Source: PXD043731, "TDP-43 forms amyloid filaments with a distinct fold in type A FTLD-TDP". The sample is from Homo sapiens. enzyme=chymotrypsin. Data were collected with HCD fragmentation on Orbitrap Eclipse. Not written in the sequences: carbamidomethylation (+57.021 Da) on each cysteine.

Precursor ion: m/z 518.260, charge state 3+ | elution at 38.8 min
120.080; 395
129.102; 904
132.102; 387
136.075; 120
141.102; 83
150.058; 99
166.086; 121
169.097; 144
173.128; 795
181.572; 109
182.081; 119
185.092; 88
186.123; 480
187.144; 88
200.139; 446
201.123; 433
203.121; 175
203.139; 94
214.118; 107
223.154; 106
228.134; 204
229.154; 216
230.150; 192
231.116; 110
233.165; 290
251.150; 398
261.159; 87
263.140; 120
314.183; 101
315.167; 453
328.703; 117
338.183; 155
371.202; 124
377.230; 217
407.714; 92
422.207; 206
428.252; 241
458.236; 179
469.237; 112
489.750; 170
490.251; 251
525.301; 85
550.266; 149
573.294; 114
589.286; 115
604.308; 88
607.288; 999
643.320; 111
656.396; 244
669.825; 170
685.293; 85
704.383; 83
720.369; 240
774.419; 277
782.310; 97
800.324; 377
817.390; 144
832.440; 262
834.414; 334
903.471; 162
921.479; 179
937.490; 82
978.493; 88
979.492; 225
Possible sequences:
#1 LHSMTDDPPTTKPL (prob. 0.99)
PTMs: none
Formula: C67H109N17O23S
Matched intensity: 17%
Backbone bonds with an ion: 7 of 13
Source protein: NADH dehydrogenase [ubiquinone] 1 alpha subcomplex subunit 12 (NDUFA12, Q9UI09)
Taxon: Homo sapiens
Residues whose order the peaks leave open: L1-H2, M4-D6, P9-K12
Fragment matches:
120.080; 395 <?>
129.102; 904 <?>
132.102; 387 <y1>
136.075; 120 <?>
141.102; 83 <?>
150.058; 99 <?>
166.086; 121 <?>
169.097; 144 <?>
173.128; 795 <?>
181.572; 109 <?>
182.081; 119 <?>
185.092; 88 <?>
186.123; 480 <?>
187.144; 88 <?>
200.139; 446 <?>
201.123; 433 <?>
203.121; 175 <?>
203.139; 94 <?>
214.118; 107 <?>
223.154; 106 <a2>
228.134; 204 <?>
229.154; 216 <y2>
230.150; 192 <?>
231.116; 110 <?>
233.165; 290 <?>
251.150; 398 <b2>
261.159; 87 <?>
263.140; 120 <?>
314.183; 101 <?>
315.167; 453 <?>
328.703; 117 <y6++>
338.183; 155 <b3>
371.202; 124 <?>
377.230; 217 <y7++>
407.714; 92 <?>
422.207; 206 <?>
428.252; 241 <?>
458.236; 179 <?>
469.237; 112 <?>
489.750; 170 <?>
490.251; 251 <?>
525.301; 85 <?>
550.266; 149 <?>
573.294; 114 <?>
589.286; 115 <?>
604.308; 88 <?>
607.288; 999 <?>
643.320; 111 <?>
656.396; 244 <y6>
669.825; 170 <?>
685.293; 85 <b6>
704.383; 83 <?>
720.369; 240 <?>
774.419; 277 <?>
782.310; 97 <b7-H2O>
800.324; 377 <b7>
817.390; 144 <?>
832.440; 262 <?>
834.414; 334 <?>
903.471; 162 <?>
921.479; 179 <?>
937.490; 82 <?>
978.493; 88 <?>
979.492; 225 <?>